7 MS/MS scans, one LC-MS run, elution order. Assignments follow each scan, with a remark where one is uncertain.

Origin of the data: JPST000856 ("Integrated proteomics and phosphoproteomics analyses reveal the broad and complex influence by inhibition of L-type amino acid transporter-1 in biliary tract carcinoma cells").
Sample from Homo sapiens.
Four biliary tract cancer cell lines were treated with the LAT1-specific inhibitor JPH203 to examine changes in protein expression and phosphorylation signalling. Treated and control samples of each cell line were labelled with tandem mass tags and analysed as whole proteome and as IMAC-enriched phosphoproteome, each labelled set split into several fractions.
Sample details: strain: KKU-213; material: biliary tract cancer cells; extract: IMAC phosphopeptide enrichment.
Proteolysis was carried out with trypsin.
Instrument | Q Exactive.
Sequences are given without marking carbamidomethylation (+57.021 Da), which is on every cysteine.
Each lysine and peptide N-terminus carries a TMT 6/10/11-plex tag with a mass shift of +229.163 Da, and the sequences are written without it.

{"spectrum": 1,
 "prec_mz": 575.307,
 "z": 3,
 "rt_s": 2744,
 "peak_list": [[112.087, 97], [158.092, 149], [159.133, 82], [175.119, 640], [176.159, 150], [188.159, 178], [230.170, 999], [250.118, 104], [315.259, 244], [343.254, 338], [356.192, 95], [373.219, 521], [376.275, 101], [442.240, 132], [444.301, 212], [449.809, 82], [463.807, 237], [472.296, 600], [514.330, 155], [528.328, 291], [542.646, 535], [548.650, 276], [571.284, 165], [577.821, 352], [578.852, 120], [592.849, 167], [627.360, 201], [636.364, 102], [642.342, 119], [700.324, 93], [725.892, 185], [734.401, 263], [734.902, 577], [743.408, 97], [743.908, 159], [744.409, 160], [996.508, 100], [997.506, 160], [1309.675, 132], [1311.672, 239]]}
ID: LEPKEES[Phospho]PTR, probability 0.99
Elemental formula: C66[13C]8H125N16[15N]2O26P | Cleavages seen: 7 of 9
Labelled peaks:
112.09	imm(R-NH3)
158.09	y1-NH3
175.12	y1
230.17	tag ion
315.26	a1
343.25	b1
356.19	y3-NH3
373.22	y3
442.24	y4-H3PO4
444.30	a2
463.81	b4++
472.30	b2
528.33	b5++
542.65	prec-H3PO4+++
571.28	y5-H3PO4
577.82	y8-H3PO4++
592.85	b6++
627.36	b7-H3PO4++
642.34	y9-H3PO4++
700.32	y6-H3PO4

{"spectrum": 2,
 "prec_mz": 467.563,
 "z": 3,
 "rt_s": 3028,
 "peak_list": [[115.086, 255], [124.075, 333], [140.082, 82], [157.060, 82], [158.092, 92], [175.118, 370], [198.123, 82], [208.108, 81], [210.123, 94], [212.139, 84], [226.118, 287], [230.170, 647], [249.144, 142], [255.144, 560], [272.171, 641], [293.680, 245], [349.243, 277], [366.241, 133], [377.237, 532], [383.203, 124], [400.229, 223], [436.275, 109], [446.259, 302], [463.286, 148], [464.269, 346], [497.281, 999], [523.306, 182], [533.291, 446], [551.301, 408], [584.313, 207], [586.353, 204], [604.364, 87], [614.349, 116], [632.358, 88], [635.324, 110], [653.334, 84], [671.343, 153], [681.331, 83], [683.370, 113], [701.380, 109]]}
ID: FSSVS[Phospho]SPQPR, probability 0.45; else FSS[Phospho]VSSPQPR, probability 0.45; else FSSVSS[Phospho]PQPR, probability 0.05
Positional isomers that this scan does not fully resolve.
Labelled peaks, taking the likeliest candidate:
158.09	y1-NH3
175.12	y1
198.12	internal PQ-CO
226.12	internal PQ
230.17	tag ion
249.14	y4++
255.14	y2-NH3
272.17	y2
349.24	a1
377.24	b1
383.20	y3-NH3
400.23	y3
436.28	a2
446.26	b2-H2O
464.27	b2
497.28	y4
523.31	a3
533.29	b3-H2O
551.30	b3
584.31	y5
632.36	b4-H2O
653.33	y6-H3PO4

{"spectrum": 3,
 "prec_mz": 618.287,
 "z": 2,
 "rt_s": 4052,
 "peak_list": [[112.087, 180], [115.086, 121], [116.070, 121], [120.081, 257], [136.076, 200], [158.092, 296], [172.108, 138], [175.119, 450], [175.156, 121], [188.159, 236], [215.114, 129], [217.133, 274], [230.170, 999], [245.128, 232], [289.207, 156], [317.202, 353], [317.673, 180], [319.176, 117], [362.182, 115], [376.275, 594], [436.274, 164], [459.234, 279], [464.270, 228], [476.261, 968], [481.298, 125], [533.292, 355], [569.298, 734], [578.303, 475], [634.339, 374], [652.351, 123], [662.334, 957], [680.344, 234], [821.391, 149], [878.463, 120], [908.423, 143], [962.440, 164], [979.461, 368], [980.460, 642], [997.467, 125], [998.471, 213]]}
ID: SFS[Phospho]EPFGR, probability 0.99
Elemental formula: C50[13C]4H80N12[15N]O18P | Cleavages seen: 4 of 7 | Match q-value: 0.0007
Labelled peaks:
112.09	imm(R-NH3)
120.08	imm(F)
158.09	y1-NH3
175.12	y1
215.11	y2-NH3
217.13	internal PF-CO
230.17	tag ion
245.13	internal PF
289.21	a1
317.20	b1
362.18	y3-NH3
436.27	a2
459.23	y4-NH3
464.27	b2
476.26	y4
533.29	b3-H3PO4
569.30	prec-H3PO4++
662.33	b4-H3PO4
821.39	y7-H3PO4

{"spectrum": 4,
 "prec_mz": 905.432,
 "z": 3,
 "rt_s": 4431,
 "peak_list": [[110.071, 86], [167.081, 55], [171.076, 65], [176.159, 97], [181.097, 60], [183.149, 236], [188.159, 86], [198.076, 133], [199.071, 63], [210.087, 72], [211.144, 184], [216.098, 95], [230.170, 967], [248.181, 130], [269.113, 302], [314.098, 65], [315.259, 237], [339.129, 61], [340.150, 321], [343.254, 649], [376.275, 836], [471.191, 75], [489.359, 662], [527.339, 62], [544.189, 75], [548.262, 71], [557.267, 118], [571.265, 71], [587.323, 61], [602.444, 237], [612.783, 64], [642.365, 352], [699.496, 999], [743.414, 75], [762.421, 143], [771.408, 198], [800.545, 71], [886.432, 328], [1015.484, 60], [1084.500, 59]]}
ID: LPSDEDES[Phospho]GTEESDNTPLLK, probability 0.80; else LPSDEDESGTEES[Phospho]DNTPLLK, probability 0.10; else LPSDEDESGT[Phospho]EESDNTPLLK, probability 0.05
Positional isomers that this scan does not fully resolve.
Labelled peaks, taking the likeliest candidate:
183.15	internal PL-CO
211.14	internal PL
216.10	internal NT
230.17	tag ion
315.26	a1
343.25	b1
376.28	y1
489.36	y2
527.34	b3
544.19	internal PSDED
602.44	y3
642.37	b4
699.50	y4
743.41	a5
771.41	b5
800.55	y5
886.43	b6
1015.48	b7
1084.50	b8-H3PO4

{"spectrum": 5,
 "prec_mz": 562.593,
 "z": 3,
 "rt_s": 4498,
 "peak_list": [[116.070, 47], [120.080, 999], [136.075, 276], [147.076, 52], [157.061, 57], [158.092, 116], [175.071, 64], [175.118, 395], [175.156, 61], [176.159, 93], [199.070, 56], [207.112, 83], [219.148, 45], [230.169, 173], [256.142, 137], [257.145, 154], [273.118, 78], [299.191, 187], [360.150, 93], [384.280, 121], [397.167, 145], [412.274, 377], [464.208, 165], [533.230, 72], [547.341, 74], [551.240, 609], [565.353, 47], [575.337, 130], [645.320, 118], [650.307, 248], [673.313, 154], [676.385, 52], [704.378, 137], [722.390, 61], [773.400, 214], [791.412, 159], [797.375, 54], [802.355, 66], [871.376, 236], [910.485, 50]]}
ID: S[Phospho]LYESFVSSSDR, probability 0.99
Elemental formula: C67[13C]4H110N16[15N]O28P | Cleavages seen: 8 of 11 | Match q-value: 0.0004
Labelled peaks:
120.08	imm(F)
136.08	imm(Y)
147.08	internal SS-CO
157.06	internal SS-H2O
158.09	y1-NH3
175.07	internal SS
175.12	y1
230.17	tag ion
273.12	y2-NH3
360.15	y3-NH3
397.17	b1
412.27	b2-H3PO4
464.21	y4
533.23	y5-H2O
551.24	y5
575.34	b3-H3PO4
645.32	a3
650.31	y6
673.31	b3
704.38	b4-H3PO4
791.41	b5-H3PO4
797.38	y7
802.36	b4
871.38	b5-H2O

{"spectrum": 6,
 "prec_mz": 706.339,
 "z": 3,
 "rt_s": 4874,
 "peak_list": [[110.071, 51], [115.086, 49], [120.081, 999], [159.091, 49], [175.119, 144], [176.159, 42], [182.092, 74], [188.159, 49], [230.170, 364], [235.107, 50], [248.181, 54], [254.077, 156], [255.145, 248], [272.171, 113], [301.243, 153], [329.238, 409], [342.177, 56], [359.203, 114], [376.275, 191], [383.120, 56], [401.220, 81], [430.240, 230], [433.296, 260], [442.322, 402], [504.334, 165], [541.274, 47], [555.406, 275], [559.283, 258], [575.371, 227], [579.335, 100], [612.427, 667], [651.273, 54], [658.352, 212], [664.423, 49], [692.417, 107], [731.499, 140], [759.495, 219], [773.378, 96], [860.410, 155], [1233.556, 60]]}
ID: VLLGFSS[Phospho]DESDVEASPR, probability 0.60; else VLLGFS[Phospho]SDESDVEASPR, probability 0.40
Positional isomers that this scan does not fully resolve.
Labelled peaks, taking the likeliest candidate:
120.08	imm(F)
175.12	y1
230.17	tag ion
235.11	internal FS
255.15	y2-NH3
272.17	y2
301.24	a1
329.24	b1
342.18	y3-NH3
359.20	y3
430.24	y4
442.32	b2
541.27	y5-H2O
555.41	b3
559.28	y5
612.43	b4
658.35	y6
731.50	a5
759.50	b5
773.38	y7
860.41	y8

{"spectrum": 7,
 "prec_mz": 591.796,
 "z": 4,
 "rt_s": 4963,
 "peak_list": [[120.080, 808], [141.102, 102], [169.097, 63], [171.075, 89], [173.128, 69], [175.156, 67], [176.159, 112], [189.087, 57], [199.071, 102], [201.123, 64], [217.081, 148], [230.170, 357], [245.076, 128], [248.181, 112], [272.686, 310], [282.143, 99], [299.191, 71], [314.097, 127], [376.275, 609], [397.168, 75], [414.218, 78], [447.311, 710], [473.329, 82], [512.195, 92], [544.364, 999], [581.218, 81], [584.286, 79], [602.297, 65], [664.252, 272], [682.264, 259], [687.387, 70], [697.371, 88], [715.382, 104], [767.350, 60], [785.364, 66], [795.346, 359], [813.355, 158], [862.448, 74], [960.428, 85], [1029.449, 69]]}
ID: S[Phospho]DSTLFSTVDTDEIPAK, probability 0.98
Elemental formula: C94[13C]8H165N20[15N]2O39P | Cleavages seen: 7 of 16 | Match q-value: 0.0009
Labelled peaks:
120.08	imm(F)
141.10	internal PA-CO
169.10	internal PA
171.08	internal ST-H2O
173.13	internal TV-CO
189.09	internal ST
199.07	internal DT-H2O
201.12	internal TV
217.08	internal DT
230.17	tag ion
245.08	internal DE
272.69	y3++
376.28	y1
397.17	b1
414.22	b2-H3PO4
447.31	y2
512.20	b2
544.36	y3
581.22	b3-H2O
602.30	b4-H3PO4
682.26	b4-H2O
715.38	b5-H3PO4
785.36	a5
795.35	b5-H2O
813.36	b5
862.45	b6-H3PO4
960.43	b6
1029.45	b7-H2O